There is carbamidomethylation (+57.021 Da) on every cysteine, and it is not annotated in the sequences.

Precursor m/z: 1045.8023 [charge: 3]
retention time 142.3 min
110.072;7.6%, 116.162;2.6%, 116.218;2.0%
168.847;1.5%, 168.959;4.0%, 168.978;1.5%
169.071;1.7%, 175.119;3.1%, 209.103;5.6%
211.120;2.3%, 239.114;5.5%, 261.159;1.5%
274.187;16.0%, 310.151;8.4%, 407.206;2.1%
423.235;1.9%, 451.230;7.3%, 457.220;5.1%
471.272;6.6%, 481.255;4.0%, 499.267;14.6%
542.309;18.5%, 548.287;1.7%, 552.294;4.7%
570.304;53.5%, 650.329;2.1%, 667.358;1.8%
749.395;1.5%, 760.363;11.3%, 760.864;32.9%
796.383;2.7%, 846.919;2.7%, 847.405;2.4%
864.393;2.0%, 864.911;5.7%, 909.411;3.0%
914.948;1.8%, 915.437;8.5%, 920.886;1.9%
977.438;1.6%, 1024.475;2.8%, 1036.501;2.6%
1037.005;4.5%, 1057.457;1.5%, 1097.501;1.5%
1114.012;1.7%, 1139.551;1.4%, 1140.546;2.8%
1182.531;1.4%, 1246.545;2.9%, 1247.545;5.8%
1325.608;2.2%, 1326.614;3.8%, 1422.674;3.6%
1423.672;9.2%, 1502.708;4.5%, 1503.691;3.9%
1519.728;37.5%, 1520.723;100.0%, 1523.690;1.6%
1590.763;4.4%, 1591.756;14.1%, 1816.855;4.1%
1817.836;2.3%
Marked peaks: imm H 110.072; b4-H2O(2+) 211.120; b7 796.383; y7 909.411; b15(2+) 920.886; b16(2+) 977.438; b17(2+) 1057.457; b18(2+) 1114.012; y9 1182.531
Best candidate: NARPEDLMNM(+15.99)QHCNLLCLPENYQMK (30%); or NARPEDLM(+15.99)NMQHCNLLCLPENYQMK (25%)

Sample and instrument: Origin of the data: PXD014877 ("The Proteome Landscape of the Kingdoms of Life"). Experimental condition: organism: Gallus gallus; fraction: high-pH fraction 7. Enzymatic digestion was performed using trypsin. Setup: Q Exactive, HCD.